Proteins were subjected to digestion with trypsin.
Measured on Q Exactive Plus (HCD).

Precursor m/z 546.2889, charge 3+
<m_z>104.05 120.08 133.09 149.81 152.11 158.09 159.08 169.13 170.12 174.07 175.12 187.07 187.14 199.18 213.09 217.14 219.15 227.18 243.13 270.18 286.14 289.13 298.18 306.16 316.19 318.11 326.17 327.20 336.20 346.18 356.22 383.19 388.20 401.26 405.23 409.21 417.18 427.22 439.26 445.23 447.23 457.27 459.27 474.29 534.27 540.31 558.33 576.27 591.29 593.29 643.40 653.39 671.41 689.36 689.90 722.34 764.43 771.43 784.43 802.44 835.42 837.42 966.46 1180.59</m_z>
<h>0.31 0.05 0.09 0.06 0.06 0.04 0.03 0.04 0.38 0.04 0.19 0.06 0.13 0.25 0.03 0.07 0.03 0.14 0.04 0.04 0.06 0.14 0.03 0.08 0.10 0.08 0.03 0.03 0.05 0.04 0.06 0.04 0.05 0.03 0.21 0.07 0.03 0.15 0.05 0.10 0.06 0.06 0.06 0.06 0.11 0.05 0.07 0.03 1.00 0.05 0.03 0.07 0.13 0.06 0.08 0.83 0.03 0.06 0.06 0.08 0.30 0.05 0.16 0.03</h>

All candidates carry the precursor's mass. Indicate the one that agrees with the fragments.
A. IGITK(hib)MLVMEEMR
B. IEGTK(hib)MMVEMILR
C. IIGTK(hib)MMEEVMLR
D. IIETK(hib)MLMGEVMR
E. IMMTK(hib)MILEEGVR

The answer is D, IIETK(hib)MLMGEVMR.

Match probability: 0.90
Fragment ions: immonium M = 104.05; y1-17 = 158.09; int(GE-28) = 159.08; y1 = 175.12; int(GE) = 187.07; a2 = 199.18; b2 = 227.18; int(IE) = 243.13; int(GEV) = 286.14; y2-17 = 289.13; int(TK(hib)-18) = 298.18; y2 = 306.16; int(TK(hib)) = 316.19; int(MGE) = 318.11; b5-18^2 = 327.20; b5^2 = 336.20; int(K(hib)M) = 346.18; b3 = 356.22; y3-17 = 388.20; y3 = 405.23; y7-18^2 = 409.21; int(MGEV) = 417.18; int(ETK(hib)-18) = 427.22; b4-18 = 439.26; int(ETK(hib)) = 445.23; int(TK(hib)M) = 447.23; b4 = 457.27; int(K(hib)ML) = 459.27; y4 = 534.27; int(ETK(hib)M) = 576.27; y5 = 591.29; a5 = 643.40; b5-18 = 653.39; b5 = 671.41; y6 = 722.34; b6-18 = 784.43; b6 = 802.44; y7 = 835.42; y8 = 966.46; y9 = 1180.59